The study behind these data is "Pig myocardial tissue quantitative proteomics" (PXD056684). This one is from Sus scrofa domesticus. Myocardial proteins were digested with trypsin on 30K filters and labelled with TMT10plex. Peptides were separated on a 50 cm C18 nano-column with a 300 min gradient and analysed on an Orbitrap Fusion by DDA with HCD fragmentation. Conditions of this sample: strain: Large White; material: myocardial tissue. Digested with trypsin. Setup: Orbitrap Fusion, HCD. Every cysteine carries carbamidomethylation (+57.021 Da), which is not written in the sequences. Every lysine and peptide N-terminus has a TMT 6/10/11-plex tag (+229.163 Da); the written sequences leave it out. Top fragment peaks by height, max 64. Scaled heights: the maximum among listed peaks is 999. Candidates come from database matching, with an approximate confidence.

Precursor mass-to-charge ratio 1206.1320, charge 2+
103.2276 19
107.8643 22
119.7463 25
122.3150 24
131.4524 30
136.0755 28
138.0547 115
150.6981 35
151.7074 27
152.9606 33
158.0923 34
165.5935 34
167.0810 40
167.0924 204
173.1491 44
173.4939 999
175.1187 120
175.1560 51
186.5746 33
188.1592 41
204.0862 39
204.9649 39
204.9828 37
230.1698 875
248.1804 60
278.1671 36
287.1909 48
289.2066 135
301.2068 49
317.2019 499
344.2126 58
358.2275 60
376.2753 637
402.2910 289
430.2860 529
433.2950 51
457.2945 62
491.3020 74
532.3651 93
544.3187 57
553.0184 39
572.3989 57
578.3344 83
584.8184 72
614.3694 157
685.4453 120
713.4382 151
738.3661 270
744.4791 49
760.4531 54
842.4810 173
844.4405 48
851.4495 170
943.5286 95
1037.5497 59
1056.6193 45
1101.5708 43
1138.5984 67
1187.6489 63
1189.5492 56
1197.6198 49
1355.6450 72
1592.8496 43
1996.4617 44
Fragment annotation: {"y_1 +K": 376.2753, "y_2 +D": 491.3020, "y_3 +S": 578.3344, "y_4 +C": 738.3661, "y_5 +I": 851.4495, "y_7 +SV": 1037.5497, "y_8 +T": 1138.5984, "y_10 +GC": 1355.6450, "b_1 +S": 317.2019, "b_2 +L": 430.2860, "b_4 +PS": 614.3694, "b_5 +V": 713.4382, "b_6 +E": 842.4810, "b_7 +T": 943.5286, "b_8 +L": 1056.6193, "a_1": 289.2066, "a_2": 402.2910, "a_5": 685.4453, "parent-NH3(2+)": 1197.6198, "tag ion": 230.1698}
Leading candidate: SLPSVETLGCTSVICSDK
Confidence: 0.99
Precursor mass error: +0.2 ppm | Cleavages seen: 14 of 17 | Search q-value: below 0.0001 | Order not fixed by the main ion series: P3-S4, G9-C10, S12-V13